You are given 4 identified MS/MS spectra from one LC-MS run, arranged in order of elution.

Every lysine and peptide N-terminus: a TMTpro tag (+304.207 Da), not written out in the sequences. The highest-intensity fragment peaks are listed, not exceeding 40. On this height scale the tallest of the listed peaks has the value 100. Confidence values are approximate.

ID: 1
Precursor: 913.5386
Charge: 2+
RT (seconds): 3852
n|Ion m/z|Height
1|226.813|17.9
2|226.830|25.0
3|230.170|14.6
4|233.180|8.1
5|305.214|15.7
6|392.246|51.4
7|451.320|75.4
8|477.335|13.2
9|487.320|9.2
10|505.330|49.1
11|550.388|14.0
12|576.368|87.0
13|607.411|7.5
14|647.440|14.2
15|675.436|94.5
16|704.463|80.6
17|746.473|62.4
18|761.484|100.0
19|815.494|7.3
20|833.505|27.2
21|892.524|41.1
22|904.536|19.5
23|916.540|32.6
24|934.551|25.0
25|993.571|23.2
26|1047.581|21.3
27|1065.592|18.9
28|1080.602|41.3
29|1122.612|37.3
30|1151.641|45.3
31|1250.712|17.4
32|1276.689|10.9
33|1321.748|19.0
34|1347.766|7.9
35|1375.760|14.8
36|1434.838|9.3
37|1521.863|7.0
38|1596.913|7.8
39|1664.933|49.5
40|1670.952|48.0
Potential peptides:
1. SIAVASTMGPGVK (secure, 99%)
Mods: only the fixed ones; Precursor error: -0.1 ppm; Bond coverage: 12 of 12; Protein match: Large ribosomal subunit protein uL1 (rplA, Q6MJ04)
Fragment annotation: 305.214 whole tag; 392.246 b1+; 451.320 y1+; 477.335 a2+; 487.320 b2-H2O+; 505.330 b2+; 550.388 y2+; 576.368 b3+; 607.411 y3+; 647.440 a4+; 675.436 b4+; 704.463 y4+; 746.473 b5+; 761.484 y5+; 815.494 b6-H2O+; 833.505 b6+; 892.524 y6+; 904.536 precursor-H2O++; 916.540 b7-H2O+; 934.551 b7+; 993.571 y7+; 1047.581 b8-H2O+; 1065.592 b8+; 1080.602 y8+; 1122.612 b9+; 1151.641 y9+; 1250.712 y10+; 1276.689 b11+; 1321.748 y11+; 1347.766 a12+; 1375.760 b12+; 1434.838 y12+

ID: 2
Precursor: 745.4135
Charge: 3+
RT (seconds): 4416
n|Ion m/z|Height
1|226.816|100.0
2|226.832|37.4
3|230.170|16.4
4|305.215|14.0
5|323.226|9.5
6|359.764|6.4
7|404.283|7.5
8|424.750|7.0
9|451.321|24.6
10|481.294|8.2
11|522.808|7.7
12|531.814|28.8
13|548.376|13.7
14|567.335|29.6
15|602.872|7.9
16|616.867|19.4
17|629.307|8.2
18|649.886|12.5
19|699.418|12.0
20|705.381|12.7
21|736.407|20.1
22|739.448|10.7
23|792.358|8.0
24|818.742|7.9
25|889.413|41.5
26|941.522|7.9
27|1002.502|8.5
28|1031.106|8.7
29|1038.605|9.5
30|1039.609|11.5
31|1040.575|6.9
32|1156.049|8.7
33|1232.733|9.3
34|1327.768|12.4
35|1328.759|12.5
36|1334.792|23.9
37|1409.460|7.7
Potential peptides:
1. RASAASITAVIPYYGYAR (probable, 90%)
Mods: only the fixed ones; Precursor error: +0.3 ppm; Bond coverage: 8 of 17; Protein match: Ribose-phosphate pyrophosphokinase (prs, Q6MJR5)
Fragment annotation: 305.215 whole tag; 424.750 b6++; 481.294 b7++; 522.808 b8-H2O++; 531.814 b8++; 567.335 b9++; 616.867 b10++; 629.307 y5+; 792.358 y6+; 889.413 y7+; 1002.502 y8+; 1232.733 b10+; 1328.759 b11-NH3+

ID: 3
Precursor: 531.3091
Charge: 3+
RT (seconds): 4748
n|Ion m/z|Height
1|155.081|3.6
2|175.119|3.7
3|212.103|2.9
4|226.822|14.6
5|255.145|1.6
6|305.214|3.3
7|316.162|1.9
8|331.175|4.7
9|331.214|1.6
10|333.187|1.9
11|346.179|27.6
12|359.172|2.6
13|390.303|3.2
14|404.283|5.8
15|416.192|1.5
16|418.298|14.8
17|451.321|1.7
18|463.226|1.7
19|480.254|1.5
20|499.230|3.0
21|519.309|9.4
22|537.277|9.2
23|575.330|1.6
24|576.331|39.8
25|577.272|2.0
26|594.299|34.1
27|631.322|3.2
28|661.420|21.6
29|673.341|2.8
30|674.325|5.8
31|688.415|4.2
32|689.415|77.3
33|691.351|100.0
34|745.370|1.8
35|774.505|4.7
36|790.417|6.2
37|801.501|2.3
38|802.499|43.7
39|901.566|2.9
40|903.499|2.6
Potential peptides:
1. VDGILVPGGFGTR (secure, 99%)
Mods: only the fixed ones; Precursor error: +0.0 ppm; Bond coverage: 11 of 12; Protein match: CTP synthase (pyrG, Q6MPP0)
Fragment annotation: 155.081 int. PG; 175.119 y1+; 212.103 int. PGG; 305.214 whole tag; 316.162 y3-NH3+; 333.187 y3+; 346.179 y7++; 359.172 int. PGGF; 404.283 b1+; 416.192 int. PGGFG; 463.226 y4-NH3+; 480.254 y4+; 519.309 b2+; 537.277 y5+; 576.331 b3+; 577.272 y6-NH3+; 594.299 y6+; 661.420 a4+; 673.341 y7-H2O+; 674.325 y7-NH3+; 689.415 b4+; 691.351 y7+; 774.505 a5+; 790.417 y8+; 802.499 b5+; 901.566 b6+; 903.499 y9+

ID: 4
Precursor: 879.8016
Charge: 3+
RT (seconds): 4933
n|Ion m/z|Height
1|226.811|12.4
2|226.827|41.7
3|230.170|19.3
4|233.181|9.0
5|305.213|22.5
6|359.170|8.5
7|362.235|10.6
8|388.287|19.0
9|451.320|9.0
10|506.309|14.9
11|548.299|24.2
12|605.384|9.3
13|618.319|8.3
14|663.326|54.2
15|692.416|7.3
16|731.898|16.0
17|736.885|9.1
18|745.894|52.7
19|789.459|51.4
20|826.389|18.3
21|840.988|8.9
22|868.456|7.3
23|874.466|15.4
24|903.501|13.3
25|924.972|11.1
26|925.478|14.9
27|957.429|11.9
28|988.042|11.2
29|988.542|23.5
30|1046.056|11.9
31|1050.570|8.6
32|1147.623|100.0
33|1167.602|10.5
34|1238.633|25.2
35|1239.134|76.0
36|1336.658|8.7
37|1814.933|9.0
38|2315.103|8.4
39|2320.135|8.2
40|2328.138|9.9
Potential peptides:
1. GADDYMTKPFNPSVFIAR (secure, 99%)
Mods: only the fixed ones; Precursor error: -3.3 ppm; Bond coverage: 10 of 17; Protein match: DNA-binding response regulator PhoB (phoB, Q6MP48)
Fragment annotation: 305.213 whole tag; 359.170 int. PFN; 362.235 b1+; 506.309 y4+; 548.299 b3+; 663.326 b4+; 736.885 b8-H2O++; 745.894 b8++; 789.459 y7+; 826.389 b5+; 840.988 y12++; 903.501 y8+; 924.972 b11++; 925.478 b11++ 13C; 957.429 b6+; 988.042 y14++; 988.542 y14++ 13C; 1050.570 y9+; 1147.623 y10+

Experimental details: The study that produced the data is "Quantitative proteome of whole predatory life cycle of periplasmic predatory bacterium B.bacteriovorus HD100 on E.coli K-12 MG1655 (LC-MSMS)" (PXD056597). Organism(s): Bdellovibrio bacteriovorus HD100. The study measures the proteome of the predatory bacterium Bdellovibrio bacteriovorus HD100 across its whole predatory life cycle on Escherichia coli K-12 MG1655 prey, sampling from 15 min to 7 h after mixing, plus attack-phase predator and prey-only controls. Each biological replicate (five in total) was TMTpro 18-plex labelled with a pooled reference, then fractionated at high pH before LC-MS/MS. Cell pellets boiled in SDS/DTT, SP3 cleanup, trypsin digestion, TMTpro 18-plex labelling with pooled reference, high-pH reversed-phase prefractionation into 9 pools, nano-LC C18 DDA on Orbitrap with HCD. Protease for the digest: trypsin. The experiment used Orbitrap Fusion Lumos as its mass spectrometer.